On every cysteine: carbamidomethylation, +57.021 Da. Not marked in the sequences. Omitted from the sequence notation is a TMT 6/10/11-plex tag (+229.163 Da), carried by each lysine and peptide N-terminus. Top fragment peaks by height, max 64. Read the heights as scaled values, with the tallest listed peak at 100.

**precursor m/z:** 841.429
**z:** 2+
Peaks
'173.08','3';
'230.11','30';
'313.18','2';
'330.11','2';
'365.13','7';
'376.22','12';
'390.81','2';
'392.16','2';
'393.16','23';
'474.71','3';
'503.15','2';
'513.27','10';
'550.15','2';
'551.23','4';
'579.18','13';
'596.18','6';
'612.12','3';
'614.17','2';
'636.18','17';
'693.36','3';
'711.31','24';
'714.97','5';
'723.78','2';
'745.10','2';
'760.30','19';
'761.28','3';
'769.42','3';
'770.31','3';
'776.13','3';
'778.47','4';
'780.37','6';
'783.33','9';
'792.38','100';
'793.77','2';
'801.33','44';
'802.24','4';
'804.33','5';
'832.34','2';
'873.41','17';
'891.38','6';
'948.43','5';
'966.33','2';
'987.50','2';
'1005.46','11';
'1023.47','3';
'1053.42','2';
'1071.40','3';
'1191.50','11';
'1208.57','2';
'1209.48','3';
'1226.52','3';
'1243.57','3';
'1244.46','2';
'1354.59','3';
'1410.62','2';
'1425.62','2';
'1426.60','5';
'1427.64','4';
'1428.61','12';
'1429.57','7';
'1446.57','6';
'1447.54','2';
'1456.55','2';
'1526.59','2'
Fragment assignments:
  376.22 y1 +K
  513.27 y2 +H
  614.17 y3 +T
  711.31 y4 +P
  393.16 b1 +Y
  579.18 b2 +W
  636.18 b3 +G
  804.33 b5 +PA
  693.36 y4-H2O
  780.37 y5-H3PO4
  948.43 y7-H3PO4
  474.71 y7-H3PO4 2+
  1005.46 y8-H3PO4
  503.15 y8-H3PO4 2+
  1191.50 y9-H3PO4
  873.41 b6-H3PO4
  1071.40 b8-H3PO4
  1208.57 b9-H3PO4
  365.13 a1
  551.23 a2
  792.38 precursor-H3PO4 2+
Top hit: YWGPAS[Phospho]PTHK [high]
PTMs: phosphorylation on S6 | Matched intensity: 55% | Bond coverage: 8 of 9 | Protein: Epidermal growth factor receptor kinase substrate 8-like protein 2 (EPS8L2, Q9H6S3) | Residues: 565-574 | Protein's organism: Homo sapiens | Residues whose order the peaks leave open: P4-A5

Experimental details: Source species: Homo sapiens. The sample: material: liver biopsy; clinical group: chronic hepatitis C virus infection; treatment: before and after direct-acting antiviral therapy mixed in TMT plex. Which instrument? Orbitrap Fusion. The fragment scans are low resolution (about ±0.5 m/z).